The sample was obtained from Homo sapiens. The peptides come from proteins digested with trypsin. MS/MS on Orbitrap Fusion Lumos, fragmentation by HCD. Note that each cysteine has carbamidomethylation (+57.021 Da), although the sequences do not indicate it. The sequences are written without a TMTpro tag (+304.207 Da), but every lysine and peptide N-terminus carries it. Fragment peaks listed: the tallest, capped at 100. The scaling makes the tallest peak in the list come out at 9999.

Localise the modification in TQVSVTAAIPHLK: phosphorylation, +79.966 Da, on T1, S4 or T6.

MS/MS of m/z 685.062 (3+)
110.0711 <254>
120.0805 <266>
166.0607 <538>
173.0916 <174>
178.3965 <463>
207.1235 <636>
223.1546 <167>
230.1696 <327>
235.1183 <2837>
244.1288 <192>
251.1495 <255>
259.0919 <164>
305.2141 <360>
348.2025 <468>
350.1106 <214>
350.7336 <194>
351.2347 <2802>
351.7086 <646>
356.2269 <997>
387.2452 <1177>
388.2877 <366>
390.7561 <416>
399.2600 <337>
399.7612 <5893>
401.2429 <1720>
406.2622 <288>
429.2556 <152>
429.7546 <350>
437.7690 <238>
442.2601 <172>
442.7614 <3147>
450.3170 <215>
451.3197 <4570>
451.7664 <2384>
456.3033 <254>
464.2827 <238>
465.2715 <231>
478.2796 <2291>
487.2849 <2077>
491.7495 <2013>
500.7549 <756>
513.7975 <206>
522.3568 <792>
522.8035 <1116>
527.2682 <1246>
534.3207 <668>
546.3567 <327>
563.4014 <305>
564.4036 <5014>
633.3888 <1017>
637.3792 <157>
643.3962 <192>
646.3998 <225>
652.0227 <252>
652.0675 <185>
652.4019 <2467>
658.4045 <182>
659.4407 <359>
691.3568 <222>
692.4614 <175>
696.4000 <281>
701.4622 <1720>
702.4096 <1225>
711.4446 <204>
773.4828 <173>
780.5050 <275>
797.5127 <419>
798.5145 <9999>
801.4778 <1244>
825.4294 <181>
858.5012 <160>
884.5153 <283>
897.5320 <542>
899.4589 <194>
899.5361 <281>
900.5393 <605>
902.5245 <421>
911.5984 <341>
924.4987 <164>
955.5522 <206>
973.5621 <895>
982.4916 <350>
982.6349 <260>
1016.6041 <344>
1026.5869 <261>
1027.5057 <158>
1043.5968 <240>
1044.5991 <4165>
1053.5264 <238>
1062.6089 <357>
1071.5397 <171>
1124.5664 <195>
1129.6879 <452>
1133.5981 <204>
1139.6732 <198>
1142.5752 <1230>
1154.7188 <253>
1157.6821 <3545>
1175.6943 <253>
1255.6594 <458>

The ions b5 at 899.4589 and y8 at 1154.7188 fit S4 and not T6. It is S4, and not T1, that fits b1 at 406.2622, b2 at 534.3207 and b3 at 633.3888. S4 bears the modification, and the peptide is TQVS[+79.9663]VTAAIPHLK.

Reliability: near certain
Labelled peaks:
- 798.5145: y4
- 399.7612: y4²⁺
- 564.4036: y2
- 451.3197: y1
- 1044.5991: b8-H3PO4
- 1157.6821: b9-H3PO4
- 235.1183: int. PH
- 351.2347: y3²⁺
- 652.4019: precursor-H3PO4³⁺
- 701.4622: y3
- 801.4778: b5-H3PO4
- 1142.5752: b8
- 702.4096: b4-H3PO4
- 633.3888: b3
- 973.5621: b7-H3PO4
- 534.3207: b2
- 207.1235: int. PH-CO
- 348.2025: int. IPH
- 1255.6594: b9
- 902.5245: b6-H3PO4
- 305.2141: intact tag
- 982.4916: b6-H2O
- 911.5984: y5
- 406.2622: b1
- 696.4000: b11-H3PO4²⁺
- 780.5050: y4-H2O
- 982.6349: y6
- 251.1495: int. HL
- 110.0711: Imm-H
- 456.3033: y5²⁺
- 1154.7188: y8
- 1053.5264: b7-H2O
- 711.4446: y11-H3PO4²⁺
- 1124.5664: b8-H2O
- 899.4589: b5
- 244.1288: int. TAA
- 173.0916: int. TA
- 1071.5397: b7
- 223.1546: int. HL-CO